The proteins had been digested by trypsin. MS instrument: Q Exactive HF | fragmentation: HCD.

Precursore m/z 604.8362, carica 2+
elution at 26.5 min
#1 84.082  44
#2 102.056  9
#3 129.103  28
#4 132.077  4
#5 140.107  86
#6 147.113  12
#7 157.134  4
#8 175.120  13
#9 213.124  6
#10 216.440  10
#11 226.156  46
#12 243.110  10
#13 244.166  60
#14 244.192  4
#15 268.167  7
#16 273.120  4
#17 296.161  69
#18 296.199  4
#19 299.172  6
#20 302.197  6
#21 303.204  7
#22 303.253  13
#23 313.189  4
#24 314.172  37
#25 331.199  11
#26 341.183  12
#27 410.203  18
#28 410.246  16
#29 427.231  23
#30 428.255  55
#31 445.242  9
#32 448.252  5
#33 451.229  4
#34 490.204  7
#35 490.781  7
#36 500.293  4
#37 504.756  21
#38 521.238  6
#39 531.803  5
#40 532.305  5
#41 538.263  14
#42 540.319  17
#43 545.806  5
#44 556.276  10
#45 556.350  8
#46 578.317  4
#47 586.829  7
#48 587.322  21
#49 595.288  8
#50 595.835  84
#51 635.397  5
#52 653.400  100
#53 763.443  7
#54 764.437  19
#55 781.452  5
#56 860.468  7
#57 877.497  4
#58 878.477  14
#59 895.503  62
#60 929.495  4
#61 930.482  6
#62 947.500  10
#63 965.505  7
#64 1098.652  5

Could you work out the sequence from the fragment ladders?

Converting the precursor at m/z 604.8362 (2+) to neutral mass gives 1207.658 Da.

y ions in order from the C-terminus, measured from water plus a proton (19.018):
y1 147.113: +128.095 = K
y2 244.166: +97.053 = P
y3 331.199: +87.033 = S
y4 428.255: +97.056 = P
y5 556.350: +128.095 = K
y6 653.400: +97.050 = P
y7 781.452: +128.052 = Q
y8 895.503: +114.051 = N
From the final y ion to the full peptide (MH+): 313.16 = unidentified residues

b series, N-terminal residue first, counted from a proton (1.007):
b? 314.172: +313.165 = unidentified residues
b? 556.276: +242.104 = a gap that fits N + Q (order open)
b? 878.477: +322.201 = unidentified residues
b? 965.505: +87.028 = S
From the final b ion to the full peptide (MH+, water subtracted): 225.15 = a gap that fits K + P (order open)

These steps get as far as (313.165 Da)NQPKPSPK, leaving the gaps open.

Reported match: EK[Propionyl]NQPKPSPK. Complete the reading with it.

EK[Propionyl] weighs 313.164, for the gap of 313.165.
Its calculated mass is 1207.656 Da, and the precursor gives 1207.658.

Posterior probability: 90%
Assignments:
ion	m/z
imm K-NH3	84.08
a1+	102.06
y1-H2O+	129.10
y1+	147.11
y2-H2O+	226.16
internal NQ	243.11
y2+	244.17
b2-H2O+	296.16
internal K[Propionyl]N	299.17
y3-H2O+	313.19
b2+	314.17
y3+	331.20
b3-H2O+	410.20
y4-H2O+	410.25
internal K[Propionyl]NQ	427.23
y4+	428.26
y8++	448.25
y9-NH3++	531.80
y9-NH3++ 13C	532.31
b4-H2O+	538.26
y9++	540.32
b4+	556.28
y5+	556.35
prec-H2O++	595.84
y6-H2O+	635.40
y6+	653.40
y7-H2O+	763.44
y7-NH3+	764.44
y7+	781.45
b7-H2O+	860.47
y8-H2O+	877.50
b7+	878.48
y8+	895.50
b8-H2O+	947.50
b8+	965.51